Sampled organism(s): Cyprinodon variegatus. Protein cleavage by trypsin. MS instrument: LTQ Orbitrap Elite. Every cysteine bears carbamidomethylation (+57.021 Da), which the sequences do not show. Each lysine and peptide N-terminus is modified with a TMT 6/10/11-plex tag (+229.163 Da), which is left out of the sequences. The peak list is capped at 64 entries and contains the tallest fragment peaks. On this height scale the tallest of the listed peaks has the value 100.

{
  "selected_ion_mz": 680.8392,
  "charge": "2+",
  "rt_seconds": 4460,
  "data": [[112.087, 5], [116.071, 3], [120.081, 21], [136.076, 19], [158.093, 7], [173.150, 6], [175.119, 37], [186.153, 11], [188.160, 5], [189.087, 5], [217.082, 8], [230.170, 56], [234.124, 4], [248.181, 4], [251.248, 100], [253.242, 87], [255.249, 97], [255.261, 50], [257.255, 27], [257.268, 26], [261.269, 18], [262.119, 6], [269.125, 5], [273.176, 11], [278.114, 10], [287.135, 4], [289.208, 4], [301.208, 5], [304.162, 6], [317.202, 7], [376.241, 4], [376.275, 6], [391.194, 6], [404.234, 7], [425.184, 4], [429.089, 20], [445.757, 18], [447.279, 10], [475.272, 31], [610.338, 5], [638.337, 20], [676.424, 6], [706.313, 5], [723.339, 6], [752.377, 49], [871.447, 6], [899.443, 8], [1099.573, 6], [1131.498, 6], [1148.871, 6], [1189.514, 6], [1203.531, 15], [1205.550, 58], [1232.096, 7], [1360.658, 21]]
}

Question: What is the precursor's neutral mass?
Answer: 1359.664 Da, from (m/z − 1.00728) × 2.

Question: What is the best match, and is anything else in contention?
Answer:
- SSAYNFASER [0.99]

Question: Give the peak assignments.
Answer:
230.170: tag ion
752.377: b5
175.119: y1
475.272: b3
120.081: immonium F
638.337: b4
136.076: immonium Y
447.279: a3
899.443: b6
158.093: y1-NH3
404.234: b2
317.202: b1
391.194: y3
871.447: a6
304.162: y2
723.339: y6
706.313: y6-NH3
112.087: immonium R-NH3
610.338: a4
376.241: a2
425.184: internal YNF
289.208: a1
287.135: y2-NH3

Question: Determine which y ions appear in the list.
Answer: y1, y2, y3 and y6.